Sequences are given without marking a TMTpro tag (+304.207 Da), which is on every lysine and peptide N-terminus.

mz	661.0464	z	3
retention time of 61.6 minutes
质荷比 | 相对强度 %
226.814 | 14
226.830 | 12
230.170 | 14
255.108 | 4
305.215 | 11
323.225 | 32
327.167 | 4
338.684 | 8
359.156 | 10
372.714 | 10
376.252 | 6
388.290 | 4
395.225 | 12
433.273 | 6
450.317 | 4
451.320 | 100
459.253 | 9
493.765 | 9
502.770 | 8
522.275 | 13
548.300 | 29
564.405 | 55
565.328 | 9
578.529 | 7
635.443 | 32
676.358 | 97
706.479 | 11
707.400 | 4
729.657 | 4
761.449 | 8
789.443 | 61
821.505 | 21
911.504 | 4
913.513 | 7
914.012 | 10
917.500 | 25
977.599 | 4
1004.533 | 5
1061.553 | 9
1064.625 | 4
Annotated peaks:
- y1 +K, 451.320
- y2 +I, 564.405
- y3 +A, 635.443
- y4 +A, 706.479
- y5 +D, 821.505
- y7 +GV, 977.599
- y8 +S, 1064.625
- b1 +A, 376.252
- b2 +G, 433.273
- b3 +D, 548.300
- b4 +Q, 676.358
- b5 +I, 789.443
- b6 +Q, 917.500
- b7 +S, 1004.533
- b8 +G, 1061.553
- a5, 761.449
- internal SGVD, 359.156
- whole tag, 305.215
Call: AGDQIQSGVDAAIK (confidence 0.99)
PTMs: only the fixed ones | Error: +1.9 ppm | Cleavages seen: 13 of 13 | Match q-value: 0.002 | Observed mass: 1980.117 Da

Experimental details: The protease here was trypsin. MS used: Orbitrap Fusion Lumos.